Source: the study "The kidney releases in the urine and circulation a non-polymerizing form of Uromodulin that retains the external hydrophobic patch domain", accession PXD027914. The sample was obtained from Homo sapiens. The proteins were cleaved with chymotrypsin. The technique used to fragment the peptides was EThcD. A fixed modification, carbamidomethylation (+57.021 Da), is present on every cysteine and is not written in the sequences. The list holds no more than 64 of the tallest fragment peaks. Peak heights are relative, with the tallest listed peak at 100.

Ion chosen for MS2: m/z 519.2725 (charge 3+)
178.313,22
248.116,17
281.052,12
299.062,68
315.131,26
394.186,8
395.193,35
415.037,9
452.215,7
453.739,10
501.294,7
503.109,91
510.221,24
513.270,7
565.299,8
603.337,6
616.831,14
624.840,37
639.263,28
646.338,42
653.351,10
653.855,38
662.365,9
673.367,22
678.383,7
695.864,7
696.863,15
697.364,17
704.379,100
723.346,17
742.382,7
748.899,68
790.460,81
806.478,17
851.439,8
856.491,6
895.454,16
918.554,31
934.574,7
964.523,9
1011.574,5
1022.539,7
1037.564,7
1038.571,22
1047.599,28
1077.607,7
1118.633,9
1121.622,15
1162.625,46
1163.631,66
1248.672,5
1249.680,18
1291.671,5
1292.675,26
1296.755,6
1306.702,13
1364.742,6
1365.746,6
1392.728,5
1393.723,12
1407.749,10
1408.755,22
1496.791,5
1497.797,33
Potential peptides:
- FTEDEKKLIQGTF | firm, 99%
Modifications: none | Calculated monoisotopic mass: 1554.7930 Da | Matched intensity: 57% | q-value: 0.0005 | From protein: Klotho (KL, Q9UEF7) | Protein positions: 789-801 | Precursor neutral mass: 1554.796 Da | Stretches of unproven order: none
Labelled peaks: 704.379 c12^2, 790.460 z7, 1163.631 z10+1, 1162.625 z10, 646.338 z11^2, 653.855 c11^2, 395.193 c3, 918.554 z8, 639.263 c5, 1047.599 z9, 1292.675 z11+1, 510.221 c4, 1249.680 c10, 806.478 y7, 697.364 z12^2 iso1, 895.454 c7, 696.863 z12^2, 1121.622 c9, 616.831 b10^2, 1306.702 c11, 1393.723 z12+1, 1407.749 c12, 662.365 z6, 565.299 y5, 394.186 c3-1, 513.270 precursor-18^3, 934.574 y8, 695.864 b12^2, 452.215 y4, 678.383 y6, 1392.728 z12, 1291.671 z11, 1248.672 c10-1